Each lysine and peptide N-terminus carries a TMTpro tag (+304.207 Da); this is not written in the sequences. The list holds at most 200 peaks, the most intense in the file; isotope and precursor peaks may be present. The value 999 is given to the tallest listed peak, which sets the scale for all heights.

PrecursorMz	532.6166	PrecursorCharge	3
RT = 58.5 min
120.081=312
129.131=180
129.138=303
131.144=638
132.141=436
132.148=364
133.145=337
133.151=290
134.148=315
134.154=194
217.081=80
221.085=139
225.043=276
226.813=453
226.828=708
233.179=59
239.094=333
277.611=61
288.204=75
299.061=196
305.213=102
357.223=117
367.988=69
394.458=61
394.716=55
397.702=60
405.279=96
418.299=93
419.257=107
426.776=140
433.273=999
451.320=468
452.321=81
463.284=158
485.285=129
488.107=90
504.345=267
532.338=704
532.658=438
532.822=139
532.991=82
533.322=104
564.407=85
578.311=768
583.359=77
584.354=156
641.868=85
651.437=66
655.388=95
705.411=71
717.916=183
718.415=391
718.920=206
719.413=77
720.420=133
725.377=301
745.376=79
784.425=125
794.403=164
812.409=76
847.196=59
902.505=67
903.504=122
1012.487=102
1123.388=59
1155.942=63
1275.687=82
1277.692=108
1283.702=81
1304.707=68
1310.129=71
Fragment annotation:
y3 +T[Dehydrated]VR 357.223
y4 +Q 485.285
y5 +V 584.354
y6 +A 655.388
y7 +E 784.425
b2 +SA 463.284
b3 +D 578.311
b4 +F 725.377
b5 +S 812.409
b7 +EA 1012.487
b5-H2O 794.403
imm(F) 120.081
intact tag 305.213
tag reporter 129.131
tag reporter 129.138
tag reporter 131.144
tag reporter 132.141
tag reporter 132.148
tag reporter 133.145
tag reporter 133.151
tag reporter 134.148
tag reporter 134.154
Rank 1: SADFSEAVQT[Dehydrated]VR
Probability: 85%
Calculated mass: 1594.8276 Da; Error: +0.2 ppm; Explained intensity: 40%; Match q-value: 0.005; Source protein: Major outer membrane protein (Bd0427, Q6MQN4); Order taken from the database: S1-A2, T10-R12

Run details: Cleaved with trypsin. Data acquired on Orbitrap Fusion Lumos.